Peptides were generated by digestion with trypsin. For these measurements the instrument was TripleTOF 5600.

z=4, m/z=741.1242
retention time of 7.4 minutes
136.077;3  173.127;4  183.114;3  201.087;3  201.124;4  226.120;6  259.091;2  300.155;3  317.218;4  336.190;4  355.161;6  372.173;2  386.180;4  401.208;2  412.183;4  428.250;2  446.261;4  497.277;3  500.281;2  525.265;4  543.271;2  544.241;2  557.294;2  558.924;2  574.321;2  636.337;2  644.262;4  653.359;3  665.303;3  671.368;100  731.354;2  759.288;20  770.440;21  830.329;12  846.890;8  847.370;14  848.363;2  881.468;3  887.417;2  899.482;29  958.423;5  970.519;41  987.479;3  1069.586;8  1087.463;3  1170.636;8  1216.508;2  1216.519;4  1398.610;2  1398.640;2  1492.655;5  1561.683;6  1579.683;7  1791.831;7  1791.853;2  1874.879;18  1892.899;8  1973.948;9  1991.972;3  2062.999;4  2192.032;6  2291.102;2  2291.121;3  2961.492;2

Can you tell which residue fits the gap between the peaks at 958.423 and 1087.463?
The match is glutamate (E): gap 129.040, residue mass 129.043.

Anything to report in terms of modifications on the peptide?
Nope.

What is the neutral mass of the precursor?
It comes to 2960.468 Da, via (m/z − 1.00728) × 4.

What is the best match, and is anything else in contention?
1. RNDEEDAKEELYSLVTVAEVPQEGLK (0.99)

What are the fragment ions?
317.218 [y3]; 446.261 [y4]; 574.321 [y5]; 671.368 [y6]; 336.190 [y6(2+)]; 770.440 [y7]; 899.482 [y8]; 970.519 [y9]; 1069.586 [y10]; 1170.636 [y11]; 136.077 [b2(2+)]; 386.180 [b3]; 644.262 [b5]; 759.288 [b6]; 830.329 [b7]; 958.423 [b8]; 1087.463 [b9]; 544.241 [b9(2+)]; 1216.508 [b10]; 665.303 [b11(2+)]; 1492.655 [b12]; 1579.683 [b13]; 846.890 [b14(2+)]; 1791.831 [b15]; 1892.899 [b16]; 1991.972 [b17]; 2062.999 [b18]; 2192.032 [b19]; 731.354 [b19(3+)]; 2291.102 [b20]; 428.250 [y4-H2O]; 557.294 [y5-NH3]; 653.359 [y6-H2O]; 881.468 [y8-H2O]; 1561.683 [b13-H2O]; 887.417 [b15-H2O(2+)]; 1874.879 [b16-H2O]; 1973.948 [b17-H2O]; 987.479 [b17-H2O(2+)]; 173.127 [int. SL-CO]; 183.114 [int. SL-H2O]; 201.087 [int. AE]; 201.124 [int. SL]; 226.120 [int. PQ]; 259.091 [int. EE]; 300.155 [int. VAE]; 355.161 [int. PQE]; 372.173 [int. EEL]; 412.183 [int. PQEG]; 525.265 [int. PQEGL]

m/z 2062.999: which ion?
It is b18 at m/z 2062.999: the first 18 residues (RNDEEDAKEELYSLVTVA), charge 1+.

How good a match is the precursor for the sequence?
Calculated m/z 741.1226 implies an error of +2.1 ppm.

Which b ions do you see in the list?
b2, b3, b5, b6, b7, b8, b9, b10, b11, b12, b13, b14, b15, b16, b17, b18, b19 and b20.